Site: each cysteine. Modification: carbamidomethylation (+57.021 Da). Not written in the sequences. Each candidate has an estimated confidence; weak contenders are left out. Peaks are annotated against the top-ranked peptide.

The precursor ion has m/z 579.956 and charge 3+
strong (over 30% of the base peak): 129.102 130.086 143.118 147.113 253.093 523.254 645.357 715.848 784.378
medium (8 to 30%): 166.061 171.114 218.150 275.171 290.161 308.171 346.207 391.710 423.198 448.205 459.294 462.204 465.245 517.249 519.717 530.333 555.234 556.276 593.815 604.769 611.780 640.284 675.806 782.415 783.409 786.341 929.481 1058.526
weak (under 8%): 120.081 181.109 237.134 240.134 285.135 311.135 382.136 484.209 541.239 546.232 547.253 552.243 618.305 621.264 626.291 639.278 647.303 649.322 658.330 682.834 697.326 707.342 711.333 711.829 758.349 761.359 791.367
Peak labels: 120.081 is imm(F); 129.102 is y1-H2O; 130.086 is y1-NH3; 143.118 is a2; 147.113 is y1; 171.114 is b2; 218.150 is y2; 237.134 is VH internal; 253.093 is HD internal; 275.171 is y3; 285.135 is FH internal; 290.161 is b3-H2O; 308.171 is b3; 346.207 is y4; 382.136 is HDE internal; 391.710 is y8²⁺; 423.198 is b4; 459.294 is y5; 465.245 is y9²⁺; 523.254 is y14³⁺; 530.333 is y6; 547.253 is b9²⁺; 552.243 is b5; 556.276 is y15³⁺; 593.815 is y11²⁺; 604.769 is b10²⁺; 640.284 is b11²⁺; 645.357 is y7; 649.322 is y12-H2O²⁺; 658.330 is y12²⁺; 707.342 is y13-NH3²⁺; 715.848 is y13²⁺; 782.415 is y8; 784.378 is y14²⁺; 791.367 is b7-H2O; 929.481 is y9; 1058.526 is y10
Match: AVHDEKEFHDALAGAK
P(correct): 99%
Other contenders: -
Elemental formula: C76H116N22O25 | Calculated monoisotopic mass: 1736.8482 Da | Share of listed intensity explained: 79% | Cleavages seen: 15 of 15 | Protein: Biotin carboxylase (lpg1829, Q5ZUG9) | Protein's organism: Legionella pneumophila | Observed mass: 1736.846 Da

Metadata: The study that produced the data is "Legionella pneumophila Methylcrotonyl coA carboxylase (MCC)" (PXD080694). The study's record names Legionella pneumophila subsp. pneumophila and Legionella pneumophila subsp. pneumophila str. Philadelphia 1. Digested with trypsin. Analysis was carried out on Orbitrap Exploris 240.